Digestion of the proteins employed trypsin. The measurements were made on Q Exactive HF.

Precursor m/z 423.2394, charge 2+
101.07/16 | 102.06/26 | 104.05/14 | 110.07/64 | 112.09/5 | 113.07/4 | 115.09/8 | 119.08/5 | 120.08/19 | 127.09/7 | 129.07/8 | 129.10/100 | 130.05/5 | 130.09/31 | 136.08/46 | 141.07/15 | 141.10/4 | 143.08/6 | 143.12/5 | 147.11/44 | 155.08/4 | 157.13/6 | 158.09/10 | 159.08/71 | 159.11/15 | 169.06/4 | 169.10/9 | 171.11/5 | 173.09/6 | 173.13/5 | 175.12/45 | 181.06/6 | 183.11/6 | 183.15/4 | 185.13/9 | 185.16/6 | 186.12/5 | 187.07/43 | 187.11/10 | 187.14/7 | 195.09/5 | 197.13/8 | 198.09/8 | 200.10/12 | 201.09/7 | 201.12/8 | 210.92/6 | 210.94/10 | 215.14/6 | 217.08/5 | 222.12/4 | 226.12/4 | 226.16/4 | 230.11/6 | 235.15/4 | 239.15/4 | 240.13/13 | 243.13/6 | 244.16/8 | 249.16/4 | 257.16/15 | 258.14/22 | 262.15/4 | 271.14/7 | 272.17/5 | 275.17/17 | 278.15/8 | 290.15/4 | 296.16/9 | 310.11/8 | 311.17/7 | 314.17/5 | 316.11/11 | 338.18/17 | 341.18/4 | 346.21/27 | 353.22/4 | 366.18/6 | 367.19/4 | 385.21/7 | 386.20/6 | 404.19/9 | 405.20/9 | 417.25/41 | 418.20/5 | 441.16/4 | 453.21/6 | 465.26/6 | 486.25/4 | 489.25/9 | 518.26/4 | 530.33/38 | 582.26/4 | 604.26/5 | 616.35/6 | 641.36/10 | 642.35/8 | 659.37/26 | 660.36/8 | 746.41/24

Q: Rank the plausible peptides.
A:
- VSELAAQK 0.99

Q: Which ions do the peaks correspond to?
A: 147.11 y1, 275.17 y2, 346.21 y3, 417.25 y4, 530.33 y5, 659.37 y6, 746.41 y7, 187.11 b2, 129.10 y1-H2O, 130.09 y1-NH3, 257.16 y2-H2O, 258.14 y2-NH3, 641.36 y6-H2O, 169.10 b2-H2O, 159.11 a2, 271.14 AAQ internal, 296.16 ELA-H2O internal, 314.17 ELA internal, 385.21 ELAA internal, 101.07 Q immonium, 102.06 E immonium

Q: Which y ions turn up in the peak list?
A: y1, y2, y3, y4, y5, y6 and y7.

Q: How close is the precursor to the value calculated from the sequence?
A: -1.4 ppm, based on a calculated m/z of 423.2400.